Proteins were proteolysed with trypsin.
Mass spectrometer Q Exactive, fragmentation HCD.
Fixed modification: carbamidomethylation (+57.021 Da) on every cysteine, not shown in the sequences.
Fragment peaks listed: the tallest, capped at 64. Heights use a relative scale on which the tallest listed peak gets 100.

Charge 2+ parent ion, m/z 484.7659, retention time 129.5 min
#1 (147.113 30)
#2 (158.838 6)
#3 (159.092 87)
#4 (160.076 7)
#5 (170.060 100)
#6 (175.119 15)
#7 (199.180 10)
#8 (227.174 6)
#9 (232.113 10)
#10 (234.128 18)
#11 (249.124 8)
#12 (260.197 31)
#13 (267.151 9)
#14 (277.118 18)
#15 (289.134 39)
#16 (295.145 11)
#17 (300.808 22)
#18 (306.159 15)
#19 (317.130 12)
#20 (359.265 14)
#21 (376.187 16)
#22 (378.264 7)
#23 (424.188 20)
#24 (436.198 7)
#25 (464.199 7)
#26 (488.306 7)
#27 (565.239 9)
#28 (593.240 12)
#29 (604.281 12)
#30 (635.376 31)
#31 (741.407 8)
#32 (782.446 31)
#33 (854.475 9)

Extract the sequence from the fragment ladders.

Precursor record: m/z 484.7659 | charge 2+ | neutral mass 967.517 Da.

Start at 19.018 (water plus a proton) and follow the y series from the C-terminus:
y1 147.113: +128.095 = K
y2 260.197: +113.084 = L/I
y3 359.265: +99.068 = V
y4 488.306: +129.041 = E
y5 635.376: +147.070 = F
y6 782.446: +147.070 = F
From the last y ion to the intact peptide (MH+): 186.08 = W

Calculated mass 967.517 Da; matched peptide WFFEVLK. The steps do not tell L from I, so the letters chosen there are not shown by the ladders.

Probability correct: 99%
Ion assignments: 147.113 -> y1+ | 260.197 -> y2+ | 359.265 -> y3+ | 488.306 -> y4+ | 635.376 -> y5+ | 782.446 -> y6+ | 306.159 -> a2+ | 376.187 -> int(FEV) | 424.188 -> int(FFE) | 159.092 -> immonium W